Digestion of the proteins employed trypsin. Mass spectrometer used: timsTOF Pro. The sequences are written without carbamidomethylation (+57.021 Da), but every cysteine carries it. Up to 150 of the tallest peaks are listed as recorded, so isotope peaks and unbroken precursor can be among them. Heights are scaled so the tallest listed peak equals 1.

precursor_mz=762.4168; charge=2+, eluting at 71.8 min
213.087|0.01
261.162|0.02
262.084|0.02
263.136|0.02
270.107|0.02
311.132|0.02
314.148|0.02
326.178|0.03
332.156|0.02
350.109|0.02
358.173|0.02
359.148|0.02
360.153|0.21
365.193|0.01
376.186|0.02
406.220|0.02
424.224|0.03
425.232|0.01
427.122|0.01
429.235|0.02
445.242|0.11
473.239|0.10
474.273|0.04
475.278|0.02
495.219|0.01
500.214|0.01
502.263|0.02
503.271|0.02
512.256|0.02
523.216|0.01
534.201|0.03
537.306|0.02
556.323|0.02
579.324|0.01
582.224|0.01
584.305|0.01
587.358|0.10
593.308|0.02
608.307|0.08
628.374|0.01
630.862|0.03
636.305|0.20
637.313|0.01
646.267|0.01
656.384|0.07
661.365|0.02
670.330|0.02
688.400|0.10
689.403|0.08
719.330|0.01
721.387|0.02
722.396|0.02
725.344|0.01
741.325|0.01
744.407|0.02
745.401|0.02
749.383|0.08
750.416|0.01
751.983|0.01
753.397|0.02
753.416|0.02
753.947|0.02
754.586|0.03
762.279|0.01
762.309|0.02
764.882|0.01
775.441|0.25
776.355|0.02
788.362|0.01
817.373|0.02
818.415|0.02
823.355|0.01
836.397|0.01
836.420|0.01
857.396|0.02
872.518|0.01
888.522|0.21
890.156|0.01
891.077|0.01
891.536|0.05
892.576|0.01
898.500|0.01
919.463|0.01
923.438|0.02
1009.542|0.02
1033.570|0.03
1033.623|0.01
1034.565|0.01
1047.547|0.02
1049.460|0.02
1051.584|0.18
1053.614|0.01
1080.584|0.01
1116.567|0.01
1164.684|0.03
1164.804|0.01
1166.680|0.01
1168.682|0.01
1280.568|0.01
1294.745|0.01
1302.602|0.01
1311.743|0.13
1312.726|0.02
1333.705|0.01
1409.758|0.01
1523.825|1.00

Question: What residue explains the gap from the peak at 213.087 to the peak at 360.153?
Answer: Observed 147.066, residue mass 147.068, matched to phenylalanine (F).

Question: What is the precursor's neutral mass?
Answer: The neutral mass is 1522.819 Da, from (m/z − 1.00728) × 2.

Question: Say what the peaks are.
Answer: b2+ 213.09 | a3+ 332.16 | b3+ 360.15 | int. DFL 376.19 | int. FLY 424.22 | a4+ 445.24 | b4+ 473.24 | y4+ 474.27 | y4+ isotope 475.28 | int. FLYL 537.31 | y5+ 587.36 | a5+ 608.31 | b5+ 636.31 | b5+ isotope 637.31 | y11++ 656.38 | y6+ 688.40 | y6+ isotope 689.40 | a6+ 721.39 | a6+ isotope 722.40 | b6+ 749.38 | precursor-H2O++ 753.42 | y7+ 775.44 | b7-H2O+ 818.42 | b7+ 836.42 | y8+ 888.52 | b8-H2O+ 919.46 | y9-H2O+ 1033.57 | y9-H2O+ isotope 1034.57 | y9+ 1051.58 | y10+ 1164.68 | y11+ 1311.74 | y12-NH3+ 1409.76 | precursor+ 1523.83

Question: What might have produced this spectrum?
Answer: PDFLYLSTIGNKR, 99%

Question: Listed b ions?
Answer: b2, b3, b4, b5, b6 and b7.

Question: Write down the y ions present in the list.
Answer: y4, y5, y6, y7, y8, y9, y10 and y11.